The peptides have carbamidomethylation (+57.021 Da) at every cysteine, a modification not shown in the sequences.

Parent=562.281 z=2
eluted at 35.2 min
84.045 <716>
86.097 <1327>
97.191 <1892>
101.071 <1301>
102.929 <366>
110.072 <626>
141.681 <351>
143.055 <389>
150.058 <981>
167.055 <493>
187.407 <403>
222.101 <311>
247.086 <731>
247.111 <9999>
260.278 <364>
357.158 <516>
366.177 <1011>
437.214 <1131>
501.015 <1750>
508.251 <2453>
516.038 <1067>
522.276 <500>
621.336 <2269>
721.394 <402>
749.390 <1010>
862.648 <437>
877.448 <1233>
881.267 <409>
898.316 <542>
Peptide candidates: {"VEHAALQQPM": "99%"}
Theoretical neutral mass: 1122.5492 Da
Explained intensity: 71%
Cleavages seen: 7 of 9
Organism: Loxodonta africana
Measured neutral mass: 1122.547 Da
Annotation: 247.111: y2, 508.251: b5, 621.336: b6, 86.097: immonium L/I, 101.071: immonium Q, 877.448: b8, 437.214: b4, 366.177: b3, 749.390: b7, 150.058: y1, 84.045: immonium E-18, 110.072: immonium H, 357.158: y3-18, 721.394: a7

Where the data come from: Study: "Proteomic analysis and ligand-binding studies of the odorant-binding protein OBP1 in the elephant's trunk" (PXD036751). Taxonomy: Loxodonta africana. Digested with trypsin. The mass spectrometer used was Q Exactive Plus, with HCD as the fragmentation method.